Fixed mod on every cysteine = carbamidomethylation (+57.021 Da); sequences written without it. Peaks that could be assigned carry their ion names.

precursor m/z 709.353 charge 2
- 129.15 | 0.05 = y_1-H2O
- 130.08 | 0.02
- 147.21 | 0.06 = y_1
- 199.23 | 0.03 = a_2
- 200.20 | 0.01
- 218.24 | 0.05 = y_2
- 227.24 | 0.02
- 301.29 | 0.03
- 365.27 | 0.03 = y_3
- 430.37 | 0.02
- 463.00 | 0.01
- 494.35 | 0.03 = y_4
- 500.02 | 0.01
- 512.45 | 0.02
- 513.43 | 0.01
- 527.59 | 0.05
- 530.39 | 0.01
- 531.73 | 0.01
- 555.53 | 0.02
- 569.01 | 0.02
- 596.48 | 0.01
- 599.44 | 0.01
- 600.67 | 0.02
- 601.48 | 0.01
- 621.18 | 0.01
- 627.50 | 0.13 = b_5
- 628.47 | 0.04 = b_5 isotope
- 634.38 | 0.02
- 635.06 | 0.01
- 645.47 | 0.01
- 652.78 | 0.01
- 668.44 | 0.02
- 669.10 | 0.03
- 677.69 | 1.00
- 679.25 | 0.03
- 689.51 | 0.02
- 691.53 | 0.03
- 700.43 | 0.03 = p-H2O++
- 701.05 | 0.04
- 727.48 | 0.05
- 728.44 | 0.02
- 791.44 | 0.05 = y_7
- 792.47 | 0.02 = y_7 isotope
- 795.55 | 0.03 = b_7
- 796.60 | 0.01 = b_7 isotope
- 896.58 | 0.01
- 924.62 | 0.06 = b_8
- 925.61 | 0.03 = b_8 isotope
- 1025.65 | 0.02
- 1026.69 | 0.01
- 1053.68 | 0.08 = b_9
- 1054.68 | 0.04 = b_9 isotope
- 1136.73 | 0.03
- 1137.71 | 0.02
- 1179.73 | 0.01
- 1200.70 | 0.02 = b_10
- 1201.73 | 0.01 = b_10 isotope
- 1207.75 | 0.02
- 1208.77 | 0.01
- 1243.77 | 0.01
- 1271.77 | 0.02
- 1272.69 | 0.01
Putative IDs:
  ILERDPAEEM(ox)AK - 0.99
Formula: C59H100N16O22S; Share of listed intensity explained: 31%; Cleavages seen: 6 of 11; From protein: Centrin, putative (TGME49_260670, A0A125YXG1); Protein's organism: Toxoplasma gondii; Neutral mass: 1416.691 Da; Order not shown by the fragments: I1-D5, P6-A7

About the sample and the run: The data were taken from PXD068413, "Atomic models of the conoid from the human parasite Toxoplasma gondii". Taxonomy: Toxoplasma gondii. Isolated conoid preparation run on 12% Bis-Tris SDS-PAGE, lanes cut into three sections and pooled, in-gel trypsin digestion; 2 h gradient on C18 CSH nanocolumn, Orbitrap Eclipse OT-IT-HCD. Proteins were subjected to digestion with trypsin. These spectra were measured on Orbitrap Eclipse. Fragment masses are of low resolution, good to about 0.5 m/z.